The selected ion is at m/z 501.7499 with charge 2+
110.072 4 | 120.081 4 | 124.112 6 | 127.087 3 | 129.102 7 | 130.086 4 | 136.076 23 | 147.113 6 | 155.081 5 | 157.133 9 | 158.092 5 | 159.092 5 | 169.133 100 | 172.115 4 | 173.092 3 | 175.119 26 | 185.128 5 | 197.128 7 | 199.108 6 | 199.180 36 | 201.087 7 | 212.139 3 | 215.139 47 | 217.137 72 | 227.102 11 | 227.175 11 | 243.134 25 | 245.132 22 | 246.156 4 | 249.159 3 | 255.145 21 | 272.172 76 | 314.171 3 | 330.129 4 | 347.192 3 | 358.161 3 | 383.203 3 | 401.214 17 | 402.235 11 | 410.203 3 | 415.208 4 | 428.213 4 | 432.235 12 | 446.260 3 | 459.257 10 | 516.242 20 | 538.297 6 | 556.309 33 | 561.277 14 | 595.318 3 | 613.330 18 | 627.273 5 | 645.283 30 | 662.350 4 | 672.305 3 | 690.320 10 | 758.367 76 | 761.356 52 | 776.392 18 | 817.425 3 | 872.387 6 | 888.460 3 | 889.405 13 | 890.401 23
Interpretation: LMLEDEPR
Match confidence: near certain, 99%
PTMs: none
Elemental formula: C42H71N11O15S
Monoisotopic mass: 1001.4852 Da
Intensity explained: 40%
Bonds covered: 7 of 7
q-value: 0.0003
Annotation:
| m/z | ion |
|---|---|
| 158.092 | y1-NH3 |
| 175.119 | y1 |
| 217.137 | a2 |
| 245.132 | b2 |
| 255.145 | y2-NH3 |
| 272.172 | y2 |
| 358.161 | int(LED) |
| 383.203 | y3-H2O |
| 401.214 | y3 |
| 516.242 | y4 |
| 627.273 | y5-H2O |
| 645.283 | y5 |
| 758.367 | y6 |
| 872.387 | y7-NH3 |
| 889.405 | y7 |

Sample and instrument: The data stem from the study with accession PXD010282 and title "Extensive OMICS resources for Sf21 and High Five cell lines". Species listed for the study: Spodoptera frugiperda and Trichoplusia ni. Sample details: strain: Sf21; material: cells; extract: tryptic peptides, high pH reversed-phase prefractionated; method: MaxQuant Andromeda peak list, HCD FTMS. The proteins underwent trypsin digestion. Fragments with a clear isotope pattern were recalculated as singly charged ions.